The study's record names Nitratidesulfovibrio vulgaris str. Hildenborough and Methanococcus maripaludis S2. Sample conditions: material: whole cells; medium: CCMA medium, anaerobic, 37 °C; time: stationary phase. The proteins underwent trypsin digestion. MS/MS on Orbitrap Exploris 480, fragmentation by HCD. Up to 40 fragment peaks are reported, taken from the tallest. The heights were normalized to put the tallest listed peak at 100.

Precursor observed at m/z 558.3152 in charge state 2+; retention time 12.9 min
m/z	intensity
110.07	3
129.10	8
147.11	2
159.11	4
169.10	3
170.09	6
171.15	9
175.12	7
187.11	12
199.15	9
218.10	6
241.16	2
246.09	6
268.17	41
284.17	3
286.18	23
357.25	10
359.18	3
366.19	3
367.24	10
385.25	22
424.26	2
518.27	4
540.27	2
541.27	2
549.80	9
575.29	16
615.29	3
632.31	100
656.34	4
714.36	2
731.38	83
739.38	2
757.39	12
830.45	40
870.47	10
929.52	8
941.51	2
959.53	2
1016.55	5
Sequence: VSVVVGGGNTAR (0.99)
Formula: C46H82N16O16
Monoisotopic mass: 1114.6095 Da
Mass error: +5.7 ppm
Explained intensity: 87%
Protein: Uridylate kinase (pyrH, Q6M086)
Species: Methanococcus maripaludis
Order not fixed by the main ion series: G8-T10
Identified fragments: 175.12 y1 | 518.27 y5 | 575.29 y6 | 632.31 y7 | 731.38 y8 | 366.19 y8++ | 830.45 y9 | 929.52 y10 | 1016.55 y11 | 187.11 b2 | 286.18 b3 | 385.25 b4 | 870.47 b10 | 941.51 b11 | 615.29 y7-NH3 | 714.36 y8-NH3 | 169.10 b2-H2O | 268.17 b3-H2O | 367.24 b4-H2O | 159.11 a2 | 357.25 a4 | 549.80 precursor-NH3++ | 171.15 int VV-CO | 199.15 int VV